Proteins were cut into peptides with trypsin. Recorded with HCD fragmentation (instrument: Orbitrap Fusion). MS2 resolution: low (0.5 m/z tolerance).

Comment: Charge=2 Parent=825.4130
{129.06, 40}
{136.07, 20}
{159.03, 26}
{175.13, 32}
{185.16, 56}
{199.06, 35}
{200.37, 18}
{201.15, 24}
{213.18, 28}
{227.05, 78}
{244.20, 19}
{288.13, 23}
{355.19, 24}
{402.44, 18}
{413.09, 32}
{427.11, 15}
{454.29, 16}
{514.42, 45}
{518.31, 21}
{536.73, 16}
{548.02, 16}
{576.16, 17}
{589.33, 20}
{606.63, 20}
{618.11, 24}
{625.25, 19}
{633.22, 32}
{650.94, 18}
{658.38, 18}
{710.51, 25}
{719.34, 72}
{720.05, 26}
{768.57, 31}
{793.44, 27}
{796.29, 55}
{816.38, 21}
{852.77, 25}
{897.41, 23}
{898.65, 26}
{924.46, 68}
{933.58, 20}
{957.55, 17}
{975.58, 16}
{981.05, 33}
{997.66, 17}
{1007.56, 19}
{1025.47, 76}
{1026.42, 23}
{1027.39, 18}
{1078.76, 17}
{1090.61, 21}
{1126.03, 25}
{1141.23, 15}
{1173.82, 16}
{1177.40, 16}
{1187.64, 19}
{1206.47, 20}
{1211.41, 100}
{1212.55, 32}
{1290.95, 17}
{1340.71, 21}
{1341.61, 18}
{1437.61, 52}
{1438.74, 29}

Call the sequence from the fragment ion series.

The neutral mass is 1648.811 Da for the 2+ precursor at m/z 825.4130.

y-ion series, C-terminus onward, starting at 19.018 (water plus a proton):
y1 175.13: +156.11 = R
y2 288.13: +113.00 = L/I
y4 518.31: +230.18 = possibly D + D, or E + T, or M + V (order not shown)
y5 633.22: +114.91 = D
y6 796.29: +163.07 = Y
y7 924.46: +128.17 = K/Q
y8 1025.47: +101.01 = T
y9 1211.41: +185.94 = W
y10 1340.71: +129.30 = E
y11 1437.61: +96.90 = P
What remains between the final y ion and the whole peptide (MH+)? 212.21 = possibly D + P, or L/I + V (order not shown)

b series, reading in from the N-terminus, initial value a proton (1.007):
b2 213.18: +212.17 = possibly D + P, or L/I + V (order not shown)
b(n) 625.25: +412.07 = residues not identified by this step

Partial sequence: [212.17 Da]PEWT(K/Q)YD[230.18 Da]LR. Each L may be isoleucine.

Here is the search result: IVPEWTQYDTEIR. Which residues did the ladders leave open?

212.17 Da is IV, whose residues add up to 212.152.
230.18 Da is TE, whose residues add up to 230.090.
Calculated mass 1648.810 Da; observed 1648.811 Da.

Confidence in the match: almost certain
Explained peaks: immonium Y at 136.07, immonium W at 159.03, y1 at 175.13, a2 at 185.16, b2 at 213.18, y2 at 288.13, y4 at 518.31, b5 at 625.25, y5 at 633.22, y11(2+) at 719.34, y6 at 796.29, parent-18(2+) at 816.38, y7 at 924.46, y8 at 1025.47, y8 iso1 at 1026.42, y9 at 1211.41, y9 iso1 at 1212.55, y10 at 1340.71, y10 iso1 at 1341.61, y11 at 1437.61, y11 iso1 at 1438.74